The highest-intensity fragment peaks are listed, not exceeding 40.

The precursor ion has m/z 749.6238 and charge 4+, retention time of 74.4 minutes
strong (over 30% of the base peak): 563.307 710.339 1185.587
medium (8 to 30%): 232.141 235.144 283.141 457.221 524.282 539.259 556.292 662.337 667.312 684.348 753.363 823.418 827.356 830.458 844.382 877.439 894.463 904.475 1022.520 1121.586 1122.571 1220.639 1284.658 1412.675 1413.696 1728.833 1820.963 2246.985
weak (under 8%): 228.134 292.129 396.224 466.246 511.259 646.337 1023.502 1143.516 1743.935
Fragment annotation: 228.134 (int(VQ)), 232.141 (y_2), 283.141 (int(PAN)), 292.129 (int(YQ)), 396.224 (int(PANL)), 457.221 (b_4), 466.246 (y_4), 524.282 (int(PANLQ)), 539.259 (b_5-17), 556.292 (b_5), 563.307 (y_5), 667.312 (b_6-17), 684.348 (b_6), 710.339 (y_6), 823.418 (y_7), 827.356 (b_7-17), 844.382 (b_7), 877.439 (y_8-17), 894.463 (y_8), 904.475 (y_16^2), 1022.520 (y_9), 1121.586 (y_10-64), 1185.587 (y_10), 1284.658 (y_11), 1743.935 (y_16-64)
Leading candidate: WGVNVQC[Carbamidomethyl]LSGSPANLQVYQAIM[Oxidation]PPHGR (0.99)
Modified residues: carbamidomethylation on C7 and oxidation on M22
Calculated monoisotopic mass: 2994.4593 Da
Precursor mass error: +2.3 ppm
Cleavages seen: 14 of 26
Source protein: Serine hydroxymethyltransferase (SMACR_03713, A0A8S9A4H1)
Protein positions: 183-209
Measured neutral mass: 2994.466 Da

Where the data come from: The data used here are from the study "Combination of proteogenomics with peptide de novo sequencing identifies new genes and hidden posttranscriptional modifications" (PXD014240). Sample: Sordaria macrospora. Experimental condition: strain: R19027 (wild type); genotype: wild type; genome: PRJNA391581; material: mycelium; time: 7 days; medium: BMM liquid medium; method: trypsin digestion, pH 8. Protease: trypsin.